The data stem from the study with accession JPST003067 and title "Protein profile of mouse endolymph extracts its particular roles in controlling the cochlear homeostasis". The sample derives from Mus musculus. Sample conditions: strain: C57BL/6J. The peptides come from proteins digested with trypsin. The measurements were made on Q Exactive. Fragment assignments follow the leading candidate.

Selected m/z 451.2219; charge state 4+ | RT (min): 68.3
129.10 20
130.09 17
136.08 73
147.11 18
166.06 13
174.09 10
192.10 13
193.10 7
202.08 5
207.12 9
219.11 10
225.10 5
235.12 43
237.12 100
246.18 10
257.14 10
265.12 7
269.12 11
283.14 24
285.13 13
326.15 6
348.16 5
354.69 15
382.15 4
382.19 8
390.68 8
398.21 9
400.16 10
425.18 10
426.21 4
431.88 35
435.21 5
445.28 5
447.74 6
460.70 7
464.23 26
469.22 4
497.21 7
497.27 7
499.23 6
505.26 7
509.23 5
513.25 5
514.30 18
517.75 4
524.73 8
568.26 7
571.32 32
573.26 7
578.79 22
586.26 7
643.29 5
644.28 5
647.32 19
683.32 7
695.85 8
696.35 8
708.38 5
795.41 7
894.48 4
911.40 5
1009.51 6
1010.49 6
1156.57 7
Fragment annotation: 147.11 -> y_1 +K | 246.18 -> y_2 +V | 445.28 -> y_4 +AQ | 514.30 -> y_5 +S[Dehydrated] | 571.32 -> y_6 +G | 708.38 -> y_7 +H | 354.69 -> y_7 2+ | 795.41 -> y_8 +S | 398.21 -> y_8 2+ | 894.48 -> y_9 +V | 447.74 -> y_9 2+ | 1009.51 -> y_10 +D | 505.26 -> y_10 2+ | 1156.57 -> y_11 +F | 578.79 -> y_11 2+ | 647.32 -> y_12 2+ +H | 431.88 -> y_12 3+ | 695.85 -> y_13 2+ +P | 464.23 -> y_13 3+ | 513.25 -> y_14 3+ +F | 265.12 -> b_2 +TY | 129.10 -> y_1-H2O | 130.09 -> y_1-NH3 | 497.27 -> y_5-NH3 | 237.12 -> a_2 | 207.12 -> int PH-CO | 225.10 -> int SH | 235.12 -> int PH | 257.14 -> int HF-CO | 269.12 -> int S[Dehydrated]AQ | 285.13 -> int HF | 326.15 -> int GS[Dehydrated]AQ | 382.19 -> int FPH | 400.16 -> int HFD | 497.21 -> int PHFD | 499.23 -> int HFDV | 683.32 -> int PHFDVS | 136.08 -> imm Y | 696.35 -> y_13 2+ isotope
Peptide candidates:
1. TYFPHFDVSHGS[Dehydrated]AQVK (confidence 90%)
Mods: dehydration on S12; Chemical formula: C84H116N22O23; Precursor error: +0.1 ppm; Explained intensity: 77%; Bonds covered: 13 of 15; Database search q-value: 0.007; Residues whose order the peaks leave open: T1-Y2, A13-Q14